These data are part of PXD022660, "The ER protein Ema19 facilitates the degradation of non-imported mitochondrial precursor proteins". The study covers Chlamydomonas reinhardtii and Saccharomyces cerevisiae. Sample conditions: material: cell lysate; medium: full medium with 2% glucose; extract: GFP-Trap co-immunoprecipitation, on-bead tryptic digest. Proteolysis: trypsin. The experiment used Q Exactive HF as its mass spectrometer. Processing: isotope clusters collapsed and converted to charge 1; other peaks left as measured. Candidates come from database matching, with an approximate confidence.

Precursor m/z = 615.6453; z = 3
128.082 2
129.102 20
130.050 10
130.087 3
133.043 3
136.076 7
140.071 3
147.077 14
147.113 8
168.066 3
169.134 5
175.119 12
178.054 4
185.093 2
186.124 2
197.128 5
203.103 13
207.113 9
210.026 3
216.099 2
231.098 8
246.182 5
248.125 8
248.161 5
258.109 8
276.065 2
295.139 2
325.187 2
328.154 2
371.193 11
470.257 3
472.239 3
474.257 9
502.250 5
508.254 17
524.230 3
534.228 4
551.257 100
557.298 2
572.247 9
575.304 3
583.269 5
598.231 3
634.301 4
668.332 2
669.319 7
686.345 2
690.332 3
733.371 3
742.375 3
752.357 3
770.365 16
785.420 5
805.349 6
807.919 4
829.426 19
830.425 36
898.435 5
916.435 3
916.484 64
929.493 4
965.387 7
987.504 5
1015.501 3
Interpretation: TEGKENKEVPVQEETK
Chance of being right: 90%
Other possibilities: -
Calculated mass: 1843.9163 Da
Explained intensity: 30%
Bond coverage: 7 of 15
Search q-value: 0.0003
Protein's organism: Saccharomyces cerevisiae
Neutral mass: 1843.914 Da
Order taken from the database: T1-E2, G3-E8, Q12-E14
Peaks accounted for: [(830.425, "y7+"), (129.102, "y1-H2O+"), (508.254, "b9++"), (770.365, "b7-NH3+"), (203.103, "a2+"), (231.098, "b2+"), (147.113, "y1+"), (898.435, "b8-H2O+"), (583.269, "internal PVQEE"), (987.504, "a9+"), (248.161, "y2+"), (807.919, "y14++"), (634.301, "y5+"), (929.493, "y8+"), (733.371, "y6+"), (1015.501, "b9+"), (130.087, "y1-NH3+"), (916.435, "b8+"), (325.187, "internal PVQ")]